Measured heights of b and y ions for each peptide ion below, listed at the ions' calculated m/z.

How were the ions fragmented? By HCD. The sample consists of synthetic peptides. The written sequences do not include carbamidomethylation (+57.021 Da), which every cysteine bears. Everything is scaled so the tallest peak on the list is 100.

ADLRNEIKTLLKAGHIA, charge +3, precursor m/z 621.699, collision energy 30
<pre>
187.071 <8> b2
203.139 <54> y2
350.175 <12> b6^2+
397.219 <12> y4
411.763 <12> y8^2+
462.287 <27> y9^2+
468.257 <21> y5
521.288 <54> b9^2+
526.335 <23> y10^2+
577.830 <31> b10^2+
582.877 <23> y11^2+
596.352 <56> y6
634.372 <12> b11^2+
698.420 <17> b12^2+
699.342 <77> b6
709.436 <56> y7
762.449 <10> b14^2+
812.426 <100> b7
822.520 <31> y8
830.978 <85> b15^2+
923.567 <40> y9
940.521 <42> b8
</pre>

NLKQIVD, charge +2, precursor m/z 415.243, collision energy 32
<pre>
134.045 <36> y1
228.134 <18> b2
233.113 <16> y2
242.648 <2> b4^2+
356.229 <30> b3
474.256 <2> y4
484.288 <100> b4
597.372 <73> b5
602.351 <14> y5
715.435 <2> y6
</pre>

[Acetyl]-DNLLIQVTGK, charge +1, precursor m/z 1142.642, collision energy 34
<pre>
272.088 <7> b2
305.182 <5> y3
385.172 <59> b3
404.250 <9> y4
498.256 <100> b4
532.309 <24> y5
611.340 <51> b5
645.393 <15> y6
739.398 <6> b6
758.477 <4> y7
838.467 <13> b7
939.515 <4> b8
985.604 <7> y9
</pre>

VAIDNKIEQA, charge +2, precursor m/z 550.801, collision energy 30
<pre>
171.113 <100> b2
218.114 <19> y2
284.197 <14> b3
347.156 <4> y3
399.224 <5> b4
442.248 <5> b8^2+
465.748 <16> y8^2+
506.277 <9> b9^2+
588.335 <7> y5
641.362 <6> b6
702.378 <28> y6
754.446 <11> b7
817.405 <76> y7
883.488 <25> b8
930.489 <71> y8
1001.526 <32> y9
1011.547 <4> b9
</pre>

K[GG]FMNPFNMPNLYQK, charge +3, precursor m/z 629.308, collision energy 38
<pre>
147.113 <17> y1
275.171 <10> y2
366.679 <4> b5^2+
381.711 <15> y6^2+
390.214 <12> b2
438.235 <25> y3
521.254 <16> b3
551.319 <11> y4
635.297 <100> b4
665.362 <9> y5
732.350 <16> b5
762.414 <79> y6
879.418 <6> b6
893.455 <12> y7
993.461 <8> b7
1007.498 <19> y8
</pre>